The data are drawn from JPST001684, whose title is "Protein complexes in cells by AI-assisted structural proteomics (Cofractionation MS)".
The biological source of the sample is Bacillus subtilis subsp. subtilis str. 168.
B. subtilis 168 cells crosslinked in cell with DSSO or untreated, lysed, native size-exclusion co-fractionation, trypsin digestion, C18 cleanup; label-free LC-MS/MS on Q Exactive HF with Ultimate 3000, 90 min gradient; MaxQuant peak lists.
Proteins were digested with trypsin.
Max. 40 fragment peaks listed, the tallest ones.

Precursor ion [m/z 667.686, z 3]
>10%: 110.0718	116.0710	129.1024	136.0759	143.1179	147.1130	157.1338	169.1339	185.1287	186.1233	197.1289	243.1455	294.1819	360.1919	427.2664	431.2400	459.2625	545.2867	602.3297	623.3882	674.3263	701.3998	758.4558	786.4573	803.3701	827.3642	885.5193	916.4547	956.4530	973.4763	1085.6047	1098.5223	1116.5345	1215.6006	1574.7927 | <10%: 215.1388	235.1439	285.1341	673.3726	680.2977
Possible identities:
- LAGGKPVYVE[Methyl]GLEENHFK (90%)
Elemental formula: C92H141N23O27; Theoretical neutral mass: 2000.0367 Da; Bonds covered: 13 of 17; Stretches of unproven order: L1-A2, G3-K5, P6-V7
Peaks accounted for:
mz,ion
147.1130,y1
294.1819,y2
431.2400,y3
545.2867,y4
674.3263,y5
803.3701,y6
916.4547,y7
973.4763,y8
1116.5345,y9
1215.6006,y10
1574.7927,y13
185.1287,b2
427.2664,b5
623.3882,b7
786.4573,b8
885.5193,b9
1085.6047,b11
129.1024,y1-H2O
956.4530,y8-NH3
1098.5223,y9-H2O
157.1338,a2
758.4558,a8
169.1339,int(PV-CO)
186.1233,int(GK)
197.1289,int(PV)
243.1455,int(GGK)
285.1341,int(HF)
360.1919,int(PVY)
459.2625,int(PVYV)
110.0718,immonium H
136.0759,immonium Y